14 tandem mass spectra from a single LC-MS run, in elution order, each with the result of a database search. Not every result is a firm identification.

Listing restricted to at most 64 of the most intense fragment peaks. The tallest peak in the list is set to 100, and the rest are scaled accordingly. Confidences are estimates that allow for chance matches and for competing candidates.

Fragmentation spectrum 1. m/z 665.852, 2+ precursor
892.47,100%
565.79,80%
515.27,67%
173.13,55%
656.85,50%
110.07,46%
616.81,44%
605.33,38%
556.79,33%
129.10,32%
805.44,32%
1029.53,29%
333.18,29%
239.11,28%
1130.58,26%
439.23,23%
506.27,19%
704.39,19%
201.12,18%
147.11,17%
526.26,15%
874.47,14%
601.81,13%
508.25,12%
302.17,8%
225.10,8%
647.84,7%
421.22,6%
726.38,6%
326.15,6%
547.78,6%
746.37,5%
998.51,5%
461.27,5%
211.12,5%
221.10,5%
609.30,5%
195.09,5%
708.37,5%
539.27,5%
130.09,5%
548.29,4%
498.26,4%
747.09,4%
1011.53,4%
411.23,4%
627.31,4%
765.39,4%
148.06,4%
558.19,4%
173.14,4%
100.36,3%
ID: SITHSTVGSKGEK
Estimated confidence: 99%
Also possible: none
Modified residues: none
Bonds covered: 9 of 12
Neutral mass: 1329.689 Da
Peak assignments: 147.11 -> y1 +K, 333.18 -> y3 +GE, 461.27 -> y4 +K, 605.33 -> y6 +GS, 704.39 -> y7 +V, 805.44 -> y8 +T, 892.47 -> y9 +S, 1029.53 -> y10 +H, 515.27 -> y10²⁺, 1130.58 -> y11 +T, 565.79 -> y11²⁺, 201.12 -> b2 +SI, 302.17 -> b3 +T, 439.23 -> b4 +H, 526.26 -> b5 +S, 627.31 -> b6 +T, 726.38 -> b7 +V, 129.10 -> y1-H2O, 130.09 -> y1-NH3, 874.47 -> y9-H2O, 1011.53 -> y10-H2O, 506.27 -> y10-H2O²⁺, 556.79 -> y11-H2O²⁺, 421.22 -> b4-H2O, 508.25 -> b5-H2O, 609.30 -> b6-H2O, 708.37 -> b7-H2O, 765.39 -> b8-H2O, 173.13 -> a2, 411.23 -> a4, 498.26 -> a5, 656.85 -> parent-H2O²⁺, 211.12 -> int(TH-CO), 221.10 -> int(TH-H2O), 225.10 -> int(HS), 239.11 -> int(TH), 326.15 -> int(THS), 110.07 -> immonium H

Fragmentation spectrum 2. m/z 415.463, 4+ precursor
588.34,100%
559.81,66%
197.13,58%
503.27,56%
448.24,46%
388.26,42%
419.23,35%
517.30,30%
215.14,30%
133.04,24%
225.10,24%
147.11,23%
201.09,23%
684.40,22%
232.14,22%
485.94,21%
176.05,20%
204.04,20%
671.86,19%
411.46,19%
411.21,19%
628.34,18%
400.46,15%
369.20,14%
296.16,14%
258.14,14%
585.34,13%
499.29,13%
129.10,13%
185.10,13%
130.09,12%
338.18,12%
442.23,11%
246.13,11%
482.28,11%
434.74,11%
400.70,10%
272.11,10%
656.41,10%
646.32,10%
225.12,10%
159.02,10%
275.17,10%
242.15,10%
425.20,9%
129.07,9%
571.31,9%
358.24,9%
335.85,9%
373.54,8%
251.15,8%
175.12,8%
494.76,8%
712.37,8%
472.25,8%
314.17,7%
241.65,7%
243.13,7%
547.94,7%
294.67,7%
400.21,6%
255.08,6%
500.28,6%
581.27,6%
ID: [Carbamyl]-C[Carbamidomethyl]ISHLHRTELHGR
Estimated confidence: 99%
Also possible: none
Modified residues: carbamylation on the N-terminus and carbamidomethylation on C1
Bonds covered: 11 of 12
Neutral mass: 1657.823 Da
Peak assignments: 175.12 -> y1 +R, 232.14 -> y2 +G, 369.20 -> y3 +H, 185.10 -> y3²⁺, 482.28 -> y4 +L, 241.65 -> y4²⁺, 712.37 -> y6 +TE, 434.74 -> y7²⁺ +R, 503.27 -> y8²⁺ +H, 335.85 -> y8³⁺, 559.81 -> y9²⁺ +L, 373.54 -> y9³⁺, 628.34 -> y10²⁺ +H, 419.23 -> y10³⁺, 671.86 -> y11²⁺ +S, 448.24 -> y11³⁺, 485.94 -> y12³⁺ +I, 204.04 -> b1 +[Carbamyl]-C[Carbamidomethyl], 494.76 -> y8-NH3²⁺, 176.05 -> a1, 411.21 -> parent-NH3⁴⁺, 338.18 -> int(ISH), 500.28 -> int(RTEL), 133.04 -> immonium C(cam), 411.46 -> parent-NH3⁴⁺ isotope

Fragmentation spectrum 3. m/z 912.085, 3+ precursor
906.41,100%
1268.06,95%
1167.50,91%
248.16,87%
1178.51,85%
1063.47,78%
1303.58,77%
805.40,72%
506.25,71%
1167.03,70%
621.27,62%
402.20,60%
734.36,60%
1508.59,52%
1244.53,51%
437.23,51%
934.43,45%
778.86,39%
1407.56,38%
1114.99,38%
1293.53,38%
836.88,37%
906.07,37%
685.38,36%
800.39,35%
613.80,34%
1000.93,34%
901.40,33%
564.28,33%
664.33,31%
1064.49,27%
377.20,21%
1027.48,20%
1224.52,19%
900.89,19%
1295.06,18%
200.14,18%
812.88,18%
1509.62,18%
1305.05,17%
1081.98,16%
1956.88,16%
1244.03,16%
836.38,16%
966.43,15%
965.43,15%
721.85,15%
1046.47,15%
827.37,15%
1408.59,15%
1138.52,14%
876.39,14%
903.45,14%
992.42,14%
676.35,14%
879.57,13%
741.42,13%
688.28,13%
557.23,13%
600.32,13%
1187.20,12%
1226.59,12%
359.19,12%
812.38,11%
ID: KASN[Deamidated]GNARPETVTNDDEEALDEETK
Estimated confidence: 95%
Also possible: none
Modified residues: deamidation on N4
Bonds covered: 19 of 24
Neutral mass: 2733.233 Da
Peak assignments: 248.16 -> y2 +TK, 377.20 -> y3 +E, 506.25 -> y4 +E, 621.27 -> y5 +D, 734.36 -> y6 +L, 805.40 -> y7 +A, 934.43 -> y8 +E, 1063.47 -> y9 +E, 1178.51 -> y10 +D, 1293.53 -> y11 +D, 1407.56 -> y12 +N, 1508.59 -> y13 +T, 1138.52 -> y20²⁺, 1167.03 -> y21²⁺ +G, 1224.52 -> y22²⁺ +N[Deamidated], 1268.06 -> y23²⁺ +S, 1303.58 -> y24²⁺ +A, 200.14 -> b2 +KA, 402.20 -> b4 +SN[Deamidated], 800.39 -> b8, 564.28 -> b11²⁺ +PET, 613.80 -> b12²⁺ +V, 664.33 -> b13²⁺ +T, 778.86 -> b15²⁺ +ND, 836.38 -> b16²⁺ +D, 900.89 -> b17²⁺ +E, 965.43 -> b18²⁺ +E, 1000.93 -> b19²⁺ +A, 1114.99 -> b21²⁺ +LD, 1244.03 -> b23²⁺ +EE, 359.19 -> y3-H2O, 1046.47 -> y9-NH3, 1295.06 -> y24-NH3²⁺, 827.37 -> b16-H2O²⁺, 992.42 -> b19-NH3²⁺, 906.07 -> parent-H2O³⁺, 906.41 -> parent-NH3³⁺, 901.40 -> b17²⁺ isotope

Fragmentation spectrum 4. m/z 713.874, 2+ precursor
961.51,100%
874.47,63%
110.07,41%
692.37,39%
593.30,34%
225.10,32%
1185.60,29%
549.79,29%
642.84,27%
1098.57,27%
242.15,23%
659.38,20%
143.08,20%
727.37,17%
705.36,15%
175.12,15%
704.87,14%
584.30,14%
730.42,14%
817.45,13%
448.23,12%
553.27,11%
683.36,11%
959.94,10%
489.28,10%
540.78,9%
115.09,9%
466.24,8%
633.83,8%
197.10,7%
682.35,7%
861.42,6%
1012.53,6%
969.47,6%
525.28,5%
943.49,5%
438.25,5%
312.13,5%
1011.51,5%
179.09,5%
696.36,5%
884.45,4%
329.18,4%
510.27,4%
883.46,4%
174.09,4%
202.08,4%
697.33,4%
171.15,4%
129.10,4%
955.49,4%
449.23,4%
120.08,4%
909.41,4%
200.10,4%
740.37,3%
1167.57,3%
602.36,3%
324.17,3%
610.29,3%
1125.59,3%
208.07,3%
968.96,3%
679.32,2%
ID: [Carbamyl]-VVSHSGSAGLSQVR
Estimated confidence: 99%
Also possible: none
Modified residues: carbamylation on the N-terminus
Bonds covered: 11 of 13
Neutral mass: 1425.733 Da
Peak assignments: 175.12 -> y1 +R, 489.28 -> y4 +SQV, 602.36 -> y5 +L, 659.38 -> y6 +G, 730.42 -> y7 +A, 817.45 -> y8 +S, 874.47 -> y9 +G, 961.51 -> y10 +S, 1098.57 -> y11 +H, 549.79 -> y11²⁺, 1185.60 -> y12 +S, 593.30 -> y12²⁺, 642.84 -> y13²⁺ +V, 143.08 -> b1 +[Carbamyl]-V, 242.15 -> b2 +V, 329.18 -> b3 +S, 466.24 -> b4 +H, 553.27 -> b5 +S, 610.29 -> b6 +G, 697.33 -> b7 +S, 943.49 -> y10-H2O, 540.78 -> y11-H2O²⁺, 584.30 -> y12-H2O²⁺, 633.83 -> y13-H2O²⁺, 448.23 -> b4-H2O, 679.32 -> b7-H2O, 115.09 -> a1, 438.25 -> a4, 525.28 -> a5, 704.87 -> parent-H2O²⁺, 705.36 -> parent-NH3²⁺, 197.10 -> int(SH-CO), 225.10 -> int(SH), 312.13 -> int(SHS), 324.17 -> int(VSH), 110.07 -> immonium H

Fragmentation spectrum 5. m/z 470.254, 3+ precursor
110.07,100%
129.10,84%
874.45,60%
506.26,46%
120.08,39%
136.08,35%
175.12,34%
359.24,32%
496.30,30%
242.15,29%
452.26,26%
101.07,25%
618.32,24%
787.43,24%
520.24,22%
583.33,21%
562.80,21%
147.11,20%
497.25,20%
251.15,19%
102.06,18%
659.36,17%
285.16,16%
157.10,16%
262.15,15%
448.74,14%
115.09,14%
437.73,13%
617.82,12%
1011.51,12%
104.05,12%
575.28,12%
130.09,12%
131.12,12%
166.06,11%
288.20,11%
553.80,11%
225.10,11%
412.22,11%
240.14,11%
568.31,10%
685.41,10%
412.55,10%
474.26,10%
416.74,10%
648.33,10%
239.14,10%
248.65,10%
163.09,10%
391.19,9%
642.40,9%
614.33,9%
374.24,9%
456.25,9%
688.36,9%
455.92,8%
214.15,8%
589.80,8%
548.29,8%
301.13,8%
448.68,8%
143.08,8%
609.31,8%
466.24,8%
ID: [Carbamyl]-LQIHSQYHAIR
Estimated confidence: 99%
Also possible: none
Modified residues: carbamylation on the N-terminus
Bonds covered: 10 of 10
Neutral mass: 1407.740 Da
Peak assignments: 175.12 -> y1 +R, 288.20 -> y2 +I, 359.24 -> y3 +A, 496.30 -> y4 +H, 248.65 -> y4²⁺, 659.36 -> y5 +Y, 787.43 -> y6 +Q, 874.45 -> y7 +S, 437.73 -> y7²⁺, 1011.51 -> y8 +H, 506.26 -> y8²⁺, 562.80 -> y9²⁺ +I, 157.10 -> b1 +[Carbamyl]-L, 285.16 -> b2 +Q, 617.82 -> b10²⁺, 240.14 -> y4-NH3²⁺, 553.80 -> y9-H2O²⁺, 618.32 -> y10-NH3²⁺, 609.31 -> b10-NH3²⁺, 129.10 -> a1, 214.15 -> int(QI-CO), 225.10 -> int(HS), 242.15 -> int(QI), 251.15 -> int(IH), 301.13 -> int(YH), 466.24 -> int(QIHS), 101.07 -> immonium Q, 110.07 -> immonium H, 136.08 -> immonium Y

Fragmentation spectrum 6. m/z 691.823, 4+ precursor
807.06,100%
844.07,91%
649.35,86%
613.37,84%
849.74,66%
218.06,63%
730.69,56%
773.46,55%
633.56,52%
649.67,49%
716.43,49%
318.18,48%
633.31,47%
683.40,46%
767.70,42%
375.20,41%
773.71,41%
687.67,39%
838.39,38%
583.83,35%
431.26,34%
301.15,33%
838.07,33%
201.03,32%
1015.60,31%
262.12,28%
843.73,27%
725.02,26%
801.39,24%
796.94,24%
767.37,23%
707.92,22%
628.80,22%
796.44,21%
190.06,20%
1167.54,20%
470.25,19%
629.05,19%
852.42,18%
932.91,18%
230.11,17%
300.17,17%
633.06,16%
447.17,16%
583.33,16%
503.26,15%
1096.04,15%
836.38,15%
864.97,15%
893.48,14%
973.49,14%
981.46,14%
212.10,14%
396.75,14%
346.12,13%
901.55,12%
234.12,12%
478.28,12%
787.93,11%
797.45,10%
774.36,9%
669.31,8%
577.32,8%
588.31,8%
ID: GC[Carbamidomethyl]QTQEDC[Carbamidomethyl]GHC[Carbamidomethyl]PIC[Carbamidomethyl]LRPPRPGLR
Estimated confidence: 99%
Also possible: none
Modified residues: carbamidomethylation on C2, carbamidomethylation on C8, carbamidomethylation on C11 and carbamidomethylation on C14
Bonds covered: 11 of 22
Neutral mass: 2763.263 Da
Peak assignments: 396.75 -> y7²⁺, 716.43 -> y12²⁺, 796.44 -> y13²⁺ +C[Carbamidomethyl], 864.97 -> y14²⁺ +H, 893.48 -> y15²⁺ +G, 973.49 -> y16²⁺ +C[Carbamidomethyl], 687.67 -> y17³⁺ +D, 730.69 -> y18³⁺ +E, 807.06 -> y20³⁺ +TQ, 849.74 -> y21³⁺ +Q, 218.06 -> b2 +GC[Carbamidomethyl], 346.12 -> b3 +Q, 447.17 -> b4 +T, 707.92 -> y12-NH3²⁺, 190.06 -> a2, 796.94 -> y13²⁺ isotope

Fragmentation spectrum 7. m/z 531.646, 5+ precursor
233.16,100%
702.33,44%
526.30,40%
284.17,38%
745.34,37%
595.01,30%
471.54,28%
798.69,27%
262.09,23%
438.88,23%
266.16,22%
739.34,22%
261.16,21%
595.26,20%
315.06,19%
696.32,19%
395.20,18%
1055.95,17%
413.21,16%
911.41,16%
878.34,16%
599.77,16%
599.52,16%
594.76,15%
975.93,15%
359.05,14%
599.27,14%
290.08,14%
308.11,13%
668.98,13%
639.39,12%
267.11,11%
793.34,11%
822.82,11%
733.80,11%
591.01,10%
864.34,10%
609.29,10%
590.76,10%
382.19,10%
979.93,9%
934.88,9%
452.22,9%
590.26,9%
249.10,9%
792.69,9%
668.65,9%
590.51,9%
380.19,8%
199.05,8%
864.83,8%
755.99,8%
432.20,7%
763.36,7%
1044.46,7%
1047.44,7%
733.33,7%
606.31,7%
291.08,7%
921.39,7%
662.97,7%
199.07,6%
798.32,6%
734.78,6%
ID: LFC[Carbamidomethyl]ETC[Carbamidomethyl]DRLTC[Carbamidomethyl]RDC[Carbamidomethyl]QLLEHK
Estimated confidence: 90%
Also possible: none
Modified residues: carbamidomethylation on C3, carbamidomethylation on C6, carbamidomethylation on C11 and carbamidomethylation on C14
Bonds covered: 8 of 19
Neutral mass: 2653.194 Da
Peak assignments: 284.17 -> y2 +HK, 413.21 -> y3 +E, 526.30 -> y4 +L, 639.39 -> y5 +L, 668.65 -> y15³⁺, 702.33 -> y16³⁺ +T, 745.34 -> y17³⁺ +E, 798.69 -> y18³⁺ +C[Carbamidomethyl], 261.16 -> b2 +LF, 266.16 -> y2-H2O, 395.20 -> y3-H2O, 1055.95 -> b16-H2O²⁺, 233.16 -> a2, 380.19 -> int(LEH), 668.98 -> y15³⁺ isotope

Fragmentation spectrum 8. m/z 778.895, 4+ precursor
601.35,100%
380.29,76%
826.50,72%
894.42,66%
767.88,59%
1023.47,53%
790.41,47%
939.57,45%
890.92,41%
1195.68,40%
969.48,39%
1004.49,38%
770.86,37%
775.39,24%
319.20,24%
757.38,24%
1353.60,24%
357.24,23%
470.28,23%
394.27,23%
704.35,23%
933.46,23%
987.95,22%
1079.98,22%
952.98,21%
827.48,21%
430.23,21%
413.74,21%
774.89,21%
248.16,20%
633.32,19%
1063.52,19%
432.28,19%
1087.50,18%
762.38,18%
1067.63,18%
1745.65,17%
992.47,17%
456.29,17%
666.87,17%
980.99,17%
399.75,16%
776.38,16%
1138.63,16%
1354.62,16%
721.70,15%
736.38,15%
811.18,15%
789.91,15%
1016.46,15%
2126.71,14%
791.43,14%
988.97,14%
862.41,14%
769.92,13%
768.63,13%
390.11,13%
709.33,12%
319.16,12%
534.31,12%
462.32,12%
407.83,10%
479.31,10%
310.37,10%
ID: LKRDAELIQAGHMDSRLDELC[Carbamidomethyl]NDIATK
Estimated confidence: 90%
Also possible: none
Modified residues: carbamidomethylation on C21
Bonds covered: 11 of 26
Neutral mass: 3111.551 Da
Peak assignments: 248.16 -> y2 +TK, 319.20 -> y3 +A, 432.28 -> y4 +I, 1063.52 -> y9, 767.88 -> y13²⁺, 890.92 -> y15²⁺ +MD, 987.95 -> y17²⁺ +GH, 1023.47 -> y18²⁺ +A, 1087.50 -> y19²⁺ +Q, 413.74 -> b7²⁺, 939.57 -> b8 +I, 470.28 -> b8²⁺, 1067.63 -> b9 +Q, 534.31 -> b9²⁺, 1195.68 -> b11 +AG, 666.87 -> b12²⁺ +H, 789.91 -> b14²⁺ +MD, 894.42 -> b23³⁺, 390.11 -> int(C[Carbamidomethyl]ND)

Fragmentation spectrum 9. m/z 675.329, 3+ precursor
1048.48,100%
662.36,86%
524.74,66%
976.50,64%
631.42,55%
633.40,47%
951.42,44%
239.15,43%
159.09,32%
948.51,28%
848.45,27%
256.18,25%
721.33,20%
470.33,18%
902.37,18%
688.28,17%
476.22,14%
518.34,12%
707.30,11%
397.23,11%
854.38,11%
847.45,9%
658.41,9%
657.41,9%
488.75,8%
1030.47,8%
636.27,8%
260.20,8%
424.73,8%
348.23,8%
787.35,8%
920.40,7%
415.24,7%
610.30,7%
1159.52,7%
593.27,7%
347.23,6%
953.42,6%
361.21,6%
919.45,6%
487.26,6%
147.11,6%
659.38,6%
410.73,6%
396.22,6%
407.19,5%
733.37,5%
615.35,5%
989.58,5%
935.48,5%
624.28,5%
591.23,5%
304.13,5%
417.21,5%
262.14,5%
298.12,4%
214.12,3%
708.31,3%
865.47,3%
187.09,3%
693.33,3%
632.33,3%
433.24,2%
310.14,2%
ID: VRPPPDWQPPFAC[Carbamidomethyl]DVDK
Estimated confidence: 99%
Also possible: none
Modified residues: carbamidomethylation on C13
Bonds covered: 11 of 16
Neutral mass: 2022.965 Da
Peak assignments: 147.11 -> y1 +K, 262.14 -> y2 +D, 361.21 -> y3 +V, 636.27 -> y5 +C[Carbamidomethyl]D, 707.30 -> y6 +A, 854.38 -> y7 +F, 951.42 -> y8 +P, 476.22 -> y8²⁺, 1048.48 -> y9 +P, 524.74 -> y9²⁺, 256.18 -> b2 +VR, 662.36 -> b6, 848.45 -> b7 +W, 424.73 -> b7²⁺, 976.50 -> b8 +Q, 488.75 -> b8²⁺, 1030.47 -> y9-H2O, 1159.52 -> y10-NH3, 239.15 -> b2-NH3, 948.51 -> a8, 310.14 -> int(PPD), 407.19 -> int(PPPD), 591.23 -> int(PFAC[Carbamidomethyl]D), 593.27 -> int(PPPDW), 624.28 -> int(PPDWQ), 688.28 -> int(PPFAC[Carbamidomethyl]D), 721.33 -> int(PPPDWQ), 159.09 -> immonium W

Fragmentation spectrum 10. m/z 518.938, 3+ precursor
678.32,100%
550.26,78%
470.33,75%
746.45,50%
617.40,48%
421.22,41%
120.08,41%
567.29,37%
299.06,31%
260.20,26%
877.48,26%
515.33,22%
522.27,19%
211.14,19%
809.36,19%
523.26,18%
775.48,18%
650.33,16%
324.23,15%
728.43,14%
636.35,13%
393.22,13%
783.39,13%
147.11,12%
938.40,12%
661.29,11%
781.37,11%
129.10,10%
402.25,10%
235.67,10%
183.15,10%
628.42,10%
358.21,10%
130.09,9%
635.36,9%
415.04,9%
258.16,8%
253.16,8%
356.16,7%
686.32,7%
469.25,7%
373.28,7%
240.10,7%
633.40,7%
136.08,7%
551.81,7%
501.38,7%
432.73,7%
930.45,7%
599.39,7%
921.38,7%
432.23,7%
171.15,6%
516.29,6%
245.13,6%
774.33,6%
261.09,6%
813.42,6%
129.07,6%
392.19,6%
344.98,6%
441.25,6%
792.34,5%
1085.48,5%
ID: RTYEQMEFPLLK
Estimated confidence: 99%
Also possible: none
Modified residues: none
Bonds covered: 10 of 11
Neutral mass: 1553.792 Da
Peak assignments: 147.11 -> y1 +K, 260.20 -> y2 +L, 373.28 -> y3 +L, 470.33 -> y4 +P, 235.67 -> y4²⁺, 617.40 -> y5 +F, 746.45 -> y6 +E, 877.48 -> y7 +M, 258.16 -> b2 +RT, 421.22 -> b3 +Y, 550.26 -> b4 +E, 678.32 -> b5 +Q, 809.36 -> b6 +M, 938.40 -> b7 +E, 1085.48 -> b8 +F, 129.10 -> y1-H2O, 130.09 -> y1-NH3, 728.43 -> y6-H2O, 661.29 -> b5-NH3, 792.34 -> b6-NH3, 921.38 -> b7-NH3, 393.22 -> a3, 522.27 -> a4, 650.33 -> a5, 781.37 -> a6, 183.15 -> int(PL-CO), 211.14 -> int(PL), 245.13 -> int(FP), 261.09 -> int(ME), 324.23 -> int(PLL), 358.21 -> int(FPL), 120.08 -> immonium F, 136.08 -> immonium Y

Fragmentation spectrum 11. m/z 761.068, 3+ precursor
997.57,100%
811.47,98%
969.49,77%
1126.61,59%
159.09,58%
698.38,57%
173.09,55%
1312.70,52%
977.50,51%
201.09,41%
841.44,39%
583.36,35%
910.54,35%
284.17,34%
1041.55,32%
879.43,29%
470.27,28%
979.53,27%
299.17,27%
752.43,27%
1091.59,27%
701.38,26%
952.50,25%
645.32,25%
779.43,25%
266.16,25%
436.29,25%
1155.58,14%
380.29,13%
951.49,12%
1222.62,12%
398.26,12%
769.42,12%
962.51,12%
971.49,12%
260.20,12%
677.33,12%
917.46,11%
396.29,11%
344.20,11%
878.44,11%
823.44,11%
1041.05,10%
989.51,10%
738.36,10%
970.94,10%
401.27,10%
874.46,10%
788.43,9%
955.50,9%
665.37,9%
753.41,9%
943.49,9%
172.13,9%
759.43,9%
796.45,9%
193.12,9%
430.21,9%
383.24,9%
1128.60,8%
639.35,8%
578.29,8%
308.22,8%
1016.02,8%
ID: AEGTGKTPVQWESVLDLSVHK
Estimated confidence: 99%
Also possible: none
Modified residues: none
Bonds covered: 13 of 20
Neutral mass: 2280.182 Da
Peak assignments: 284.17 -> y2 +HK, 383.24 -> y3 +V, 470.27 -> y4 +S, 583.36 -> y5 +L, 698.38 -> y6 +D, 811.47 -> y7 +L, 910.54 -> y8 +V, 997.57 -> y9 +S, 1126.61 -> y10 +E, 1312.70 -> y11 +W, 1041.05 -> y19²⁺, 201.09 -> b2 +AE, 645.32 -> b7, 841.44 -> b9 +PV, 969.49 -> b10 +Q, 1155.58 -> b11 +W, 578.29 -> b11²⁺, 266.16 -> y2-H2O, 823.44 -> b9-H2O, 951.49 -> b10-H2O, 677.33 -> b13-H2O²⁺, 173.09 -> a2, 344.20 -> int(GTGK), 159.09 -> immonium W

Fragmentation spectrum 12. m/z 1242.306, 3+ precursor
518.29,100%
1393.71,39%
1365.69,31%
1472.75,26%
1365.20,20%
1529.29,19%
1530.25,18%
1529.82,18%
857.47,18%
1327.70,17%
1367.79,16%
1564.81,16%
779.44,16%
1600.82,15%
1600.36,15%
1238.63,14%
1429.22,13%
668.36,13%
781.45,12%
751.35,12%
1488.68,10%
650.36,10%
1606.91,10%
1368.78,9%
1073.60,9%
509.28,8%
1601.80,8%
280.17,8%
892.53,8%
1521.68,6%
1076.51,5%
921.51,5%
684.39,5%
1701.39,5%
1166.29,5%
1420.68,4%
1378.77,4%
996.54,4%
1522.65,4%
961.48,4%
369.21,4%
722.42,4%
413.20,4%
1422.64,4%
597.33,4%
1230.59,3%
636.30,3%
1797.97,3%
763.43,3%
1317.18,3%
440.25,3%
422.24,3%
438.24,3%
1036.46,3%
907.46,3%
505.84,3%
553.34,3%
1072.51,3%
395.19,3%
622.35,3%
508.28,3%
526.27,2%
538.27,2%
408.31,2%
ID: DLPSLAALSAGPGVGLC[Carbamidomethyl]EEHGSPAAPQHLLGPGPVAGPK
Estimated confidence: 90%
Also possible: none
Modified residues: carbamidomethylation on C17
Bonds covered: 13 of 38
Neutral mass: 3723.896 Da
Peak assignments: 722.42 -> y8, 779.44 -> y9 +G, 892.53 -> y10 +L, 1367.79 -> y14, 684.39 -> y14²⁺, 1606.91 -> y17 +PAA, 1238.63 -> y25²⁺, 1365.20 -> y28²⁺ +PGV, 1393.71 -> y29²⁺ +G, 1429.22 -> y30²⁺ +A, 1472.75 -> y31²⁺ +S, 1529.29 -> y32²⁺ +L, 1564.81 -> y33²⁺ +A, 413.20 -> b4, 597.33 -> b6 +LA, 668.36 -> b7 +A, 781.45 -> b8 +L, 996.54 -> b11 +SAG, 395.19 -> b4-H2O, 508.28 -> b5-H2O, 650.36 -> b7-H2O, 763.43 -> b8-H2O, 921.51 -> b10-H2O, 369.21 -> int(PSLA), 422.24 -> int(PGPVA), 440.25 -> int(PSLAA), 553.34 -> int(PSLAAL)

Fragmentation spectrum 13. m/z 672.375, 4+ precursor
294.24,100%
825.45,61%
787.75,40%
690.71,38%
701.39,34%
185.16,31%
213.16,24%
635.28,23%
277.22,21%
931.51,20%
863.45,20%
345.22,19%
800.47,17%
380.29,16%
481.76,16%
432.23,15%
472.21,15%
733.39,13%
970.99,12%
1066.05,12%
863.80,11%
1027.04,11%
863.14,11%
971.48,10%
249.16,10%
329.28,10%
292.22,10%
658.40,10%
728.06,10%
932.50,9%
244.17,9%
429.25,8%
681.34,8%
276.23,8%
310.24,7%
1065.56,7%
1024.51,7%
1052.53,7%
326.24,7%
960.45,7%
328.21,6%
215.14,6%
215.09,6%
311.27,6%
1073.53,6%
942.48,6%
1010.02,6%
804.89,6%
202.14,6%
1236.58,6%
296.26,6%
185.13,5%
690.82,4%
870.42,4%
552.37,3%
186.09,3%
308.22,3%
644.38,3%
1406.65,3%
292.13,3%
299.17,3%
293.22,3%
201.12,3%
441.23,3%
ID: VLLYQPFELRELQAELRQN[Deamidated]GLR
Estimated confidence: 80%
Also possible: VLLYQPFELRELQAELRQ[Deamidated]NGLR, probability 10%
Neutral mass: 2685.471 Da
Peak assignments under the best match: 345.22 -> y3 +GLR, 429.25 -> y7²⁺, 690.71 -> y17³⁺, 733.39 -> y18³⁺ +Q, 787.75 -> y19³⁺ +Y, 825.45 -> y20³⁺ +L, 863.14 -> y21³⁺ +L, 213.16 -> b2 +VL, 326.24 -> b3 +L, 1027.04 -> y17-NH3²⁺, 185.16 -> a2

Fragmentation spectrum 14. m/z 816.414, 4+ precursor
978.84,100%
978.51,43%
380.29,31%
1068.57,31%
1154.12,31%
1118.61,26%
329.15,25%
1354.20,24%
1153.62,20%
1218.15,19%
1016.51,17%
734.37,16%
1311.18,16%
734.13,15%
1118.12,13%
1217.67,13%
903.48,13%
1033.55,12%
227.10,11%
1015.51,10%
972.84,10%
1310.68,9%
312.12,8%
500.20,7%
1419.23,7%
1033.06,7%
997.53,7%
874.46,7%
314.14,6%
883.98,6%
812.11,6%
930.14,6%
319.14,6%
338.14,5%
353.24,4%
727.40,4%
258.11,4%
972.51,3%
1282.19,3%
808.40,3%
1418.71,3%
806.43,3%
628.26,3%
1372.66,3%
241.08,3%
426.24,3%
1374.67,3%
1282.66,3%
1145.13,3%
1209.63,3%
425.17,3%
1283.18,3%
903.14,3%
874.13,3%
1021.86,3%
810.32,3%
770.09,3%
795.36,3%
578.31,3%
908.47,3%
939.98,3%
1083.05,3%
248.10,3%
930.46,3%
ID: AQEPESGEQAVAAVEALEREPGRPWQWLK as its M+1 isotope
Estimated confidence: 90%
Also possible: none
Modified residues: none
Bonds covered: 11 of 28
Neutral mass: 3261.627 Da (M+1 peak)
Peak assignments: 997.53 -> y16²⁺, 1033.06 -> y17²⁺ +A, 1068.57 -> y18²⁺ +A, 1118.12 -> y19²⁺ +V, 1153.62 -> y20²⁺ +A, 1217.67 -> y21²⁺ +Q, 812.11 -> y21³⁺, 1282.19 -> y22²⁺ +E, 1310.68 -> y23²⁺ +G, 874.13 -> y23³⁺, 1354.20 -> y24²⁺ +S, 903.14 -> y24³⁺, 1418.71 -> y25²⁺ +E, 978.51 -> y26³⁺ +P, 734.13 -> y26⁴⁺, 329.15 -> b3 +AQE, 874.46 -> y14-H2O²⁺, 1145.13 -> y20-NH3²⁺, 312.12 -> b3-NH3, 810.32 -> b8-H2O, 314.14 -> int(PES), 500.20 -> int(PESGE), 628.26 -> int(PESGEQ), 734.37 -> y26⁴⁺ isotope, 1154.12 -> y20²⁺ isotope, 1311.18 -> y23²⁺ isotope

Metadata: The sample comes from Homo sapiens. Sample conditions: strain: U2OS; treatment: hydroxyurea; time: 2 h; extract: His10-SUMO-2 conjugate purification (denaturing). Enzyme: trypsin. Fragmentation was done with HCD.